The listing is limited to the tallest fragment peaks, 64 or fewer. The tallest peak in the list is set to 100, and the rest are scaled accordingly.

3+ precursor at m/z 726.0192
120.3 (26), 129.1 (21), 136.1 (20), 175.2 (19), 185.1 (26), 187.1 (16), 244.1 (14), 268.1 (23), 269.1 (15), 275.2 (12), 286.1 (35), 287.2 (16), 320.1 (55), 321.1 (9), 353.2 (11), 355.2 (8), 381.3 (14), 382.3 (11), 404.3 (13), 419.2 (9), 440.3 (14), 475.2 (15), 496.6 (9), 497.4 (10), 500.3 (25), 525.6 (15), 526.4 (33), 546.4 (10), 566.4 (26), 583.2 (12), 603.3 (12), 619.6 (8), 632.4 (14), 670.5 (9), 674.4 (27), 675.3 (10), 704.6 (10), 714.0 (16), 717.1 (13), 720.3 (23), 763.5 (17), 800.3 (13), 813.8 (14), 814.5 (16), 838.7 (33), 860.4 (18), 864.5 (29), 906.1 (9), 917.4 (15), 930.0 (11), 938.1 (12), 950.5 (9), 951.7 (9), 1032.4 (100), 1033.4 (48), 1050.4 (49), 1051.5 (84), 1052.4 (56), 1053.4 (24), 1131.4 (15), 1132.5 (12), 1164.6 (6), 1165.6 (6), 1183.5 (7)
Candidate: LGMM(+15.99)TTVSGVEMSRDLAYAK 0.55; LGM(+15.99)MTTVSGVEMSRDLAYAK 0.40
Observed mass: 2175.036 Da
Fragment annotation, taking the likeliest candidate:
381.3,y3
1183.5,y10
670.5,y12²⁺
714.0,y13²⁺
763.5,y14²⁺
864.5,y16²⁺
938.1,y17²⁺
1032.4,y19²⁺
497.4,b10²⁺
129.1,y1-H2O
1165.6,y10-H2O
720.3,parent-H2O³⁺
136.1,immonium Y

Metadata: Digestion: trypsin. MS2 spectra: HCD, acquired on Orbitrap Fusion. Low-resolution MS/MS; allow 0.5 m/z on fragment masses.